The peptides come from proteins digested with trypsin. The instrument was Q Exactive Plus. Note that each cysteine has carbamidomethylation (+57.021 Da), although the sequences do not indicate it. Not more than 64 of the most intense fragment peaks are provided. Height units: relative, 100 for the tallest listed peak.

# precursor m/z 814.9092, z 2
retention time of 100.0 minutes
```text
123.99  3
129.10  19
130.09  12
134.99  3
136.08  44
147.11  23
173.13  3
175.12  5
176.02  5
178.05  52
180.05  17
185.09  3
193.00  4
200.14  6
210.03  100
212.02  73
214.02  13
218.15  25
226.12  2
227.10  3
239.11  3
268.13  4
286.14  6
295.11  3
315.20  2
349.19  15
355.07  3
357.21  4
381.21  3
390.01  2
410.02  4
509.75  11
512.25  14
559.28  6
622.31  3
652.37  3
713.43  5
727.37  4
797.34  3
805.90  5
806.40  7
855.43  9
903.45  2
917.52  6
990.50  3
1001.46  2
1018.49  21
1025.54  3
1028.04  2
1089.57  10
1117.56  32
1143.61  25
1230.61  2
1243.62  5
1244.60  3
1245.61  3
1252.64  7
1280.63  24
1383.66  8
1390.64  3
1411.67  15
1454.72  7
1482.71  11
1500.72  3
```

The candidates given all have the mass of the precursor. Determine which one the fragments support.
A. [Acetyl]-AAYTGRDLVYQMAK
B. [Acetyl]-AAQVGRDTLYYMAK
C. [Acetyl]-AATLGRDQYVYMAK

(C)

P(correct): 99%
Assigned peaks: 129.10 (y1-H2O) | 130.09 (y1-NH3) | 136.08 (imm(Y)) | 147.11 (y1) | 185.09 (b2) | 200.14 (y2-H2O) | 218.15 (y2) | 268.13 (b3-H2O) | 286.14 (b3) | 295.11 (int YM) | 349.19 (y3) | 381.21 (b4-H2O) | 509.75 (b9^2) | 512.25 (y4) | 559.28 (b10^2) | 727.37 (b7) | 805.90 (prec-H2O^2) | 806.40 (prec-NH3^2) | 855.43 (b8) | 990.50 (a9) | 1018.49 (b9) | 1089.57 (a10) | 1117.56 (b10) | 1280.63 (b11) | 1383.66 (a12) | 1411.67 (b12) | 1482.71 (b13)